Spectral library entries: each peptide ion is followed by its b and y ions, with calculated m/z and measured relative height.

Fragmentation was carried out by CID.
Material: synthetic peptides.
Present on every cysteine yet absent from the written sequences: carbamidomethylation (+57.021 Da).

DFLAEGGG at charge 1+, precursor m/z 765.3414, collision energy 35
263.103 0.08 = b2
319.125 0.09 = y4
376.187 0.25 = b3
390.162 0.25 = y5
447.224 0.31 = b4
503.246 0.19 = y6
576.266 1.00 = b5
633.288 0.72 = b6
650.314 0.02 = y7
690.309 0.81 = b7

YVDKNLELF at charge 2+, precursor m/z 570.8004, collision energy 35
166.086 0.08 = y1
263.139 0.11 = b2
279.170 0.18 = y2
378.166 0.02 = b3
408.213 0.03 = y3
431.719 0.06 = b7^2+
488.261 1.00 = b8^2+
506.261 0.02 = b4
521.297 0.01 = y4
620.304 0.01 = b5
635.340 0.01 = y5
733.388 0.08 = b6
763.435 0.03 = y6
862.430 0.37 = b7
878.462 0.29 = y7
975.515 0.40 = b8
977.530 0.12 = y8

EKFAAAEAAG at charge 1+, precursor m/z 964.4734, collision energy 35
476.250 0.03 = b4
489.230 0.02 = y6
547.287 0.05 = b5
560.267 0.02 = y7
618.325 0.11 = b6
707.336 0.03 = y8
747.367 0.27 = b7
818.404 0.52 = b8
835.431 0.04 = y9
889.441 1.00 = b9

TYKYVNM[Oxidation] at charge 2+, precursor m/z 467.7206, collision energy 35
166.053 0.08 = y1
265.118 0.34 = b2
280.096 0.24 = y2
335.665 0.02 = y5^2+
379.165 0.02 = y3
385.198 0.02 = b6^2+
393.213 0.06 = b3
417.197 0.03 = y6^2+
542.228 0.09 = y4
556.277 0.03 = b4
655.345 0.29 = b5
670.323 1.00 = y5
769.388 0.14 = b6
833.386 0.04 = y6

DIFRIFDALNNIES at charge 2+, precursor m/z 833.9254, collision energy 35
348.177 0.02 = y3
454.237 0.02 = b7^2+
462.219 0.03 = y4
532.288 0.05 = b4
546.298 0.02 = b9^2+
576.262 0.15 = y5
603.319 0.07 = b10^2+
645.372 0.10 = b5
646.336 0.06 = y11^2+
660.341 0.43 = b11^2+
689.346 0.12 = y6
716.883 0.97 = b12^2+
719.870 0.09 = y12^2+
760.384 0.12 = y7
781.404 1.00 = b13^2+
792.440 0.23 = b6
875.411 0.10 = y8
907.467 0.17 = b7
978.504 0.21 = b8
1022.479 0.04 = y9
1091.588 0.53 = b9
1135.563 0.02 = y10
1205.631 0.16 = b10
1319.674 0.13 = b11
1432.758 0.22 = b12

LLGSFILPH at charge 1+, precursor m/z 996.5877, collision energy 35
366.214 0.15 = y3
479.298 0.05 = y4
518.297 0.25 = b5
626.366 0.01 = y5
631.381 0.94 = b6
713.398 0.04 = y6
744.465 1.00 = b7
770.420 0.18 = y7
841.518 0.11 = b8
883.504 0.03 = y8

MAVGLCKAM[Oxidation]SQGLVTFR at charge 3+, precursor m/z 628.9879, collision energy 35
203.085 0.05 = b2
302.153 0.09 = b3
322.187 0.02 = y2
359.175 0.02 = b4
423.235 0.08 = y3
454.253 0.03 = y8^2+
472.259 0.08 = b5
489.732 0.03 = b9^2+
522.303 0.15 = y4
527.771 0.03 = y9^2+
533.248 0.03 = b10^2+
563.290 0.04 = y10^2+
597.277 0.12 = b11^2+
635.388 0.04 = y5
682.330 0.09 = b13^2+
692.409 0.20 = y6
707.352 0.41 = y12^2+
731.864 0.08 = b14^2+
760.384 0.04 = b7
763.895 0.18 = y13^2+
782.388 0.03 = b15^2+
792.405 1.00 = y14^2+
820.468 0.04 = y7
831.422 0.03 = b8
841.939 0.54 = y15^2+
855.922 0.01 = b16^2+
877.458 0.15 = y16^2+
907.500 0.06 = y8
978.457 0.02 = b9
1065.489 0.01 = b10

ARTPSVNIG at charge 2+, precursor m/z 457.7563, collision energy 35
189.123 0.04 = y2
228.146 0.10 = b2
303.166 0.08 = y3
329.193 0.10 = b3
363.698 0.02 = b7^2+
402.235 0.03 = y4
420.240 1.00 = b8^2+
422.238 0.09 = y8^2+
426.246 0.07 = b4
489.267 0.03 = y5
586.320 0.07 = y6
612.346 0.16 = b6
687.367 0.13 = y7
726.389 0.12 = b7

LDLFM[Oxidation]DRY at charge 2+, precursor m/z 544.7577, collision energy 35
182.081 0.56 = y1
229.118 0.23 = b2
338.182 0.11 = y2
342.202 0.25 = b3
374.160 0.05 = y5^2+
430.702 1.00 = y6^2+
453.209 0.69 = y3
454.221 0.68 = b7^2+
488.216 0.17 = y7^2+
489.271 0.11 = b4
600.245 0.62 = y4
636.306 0.10 = b5
747.313 0.95 = y5
751.333 0.07 = b6
860.397 0.62 = y6
907.434 0.85 = b7
975.424 0.16 = y7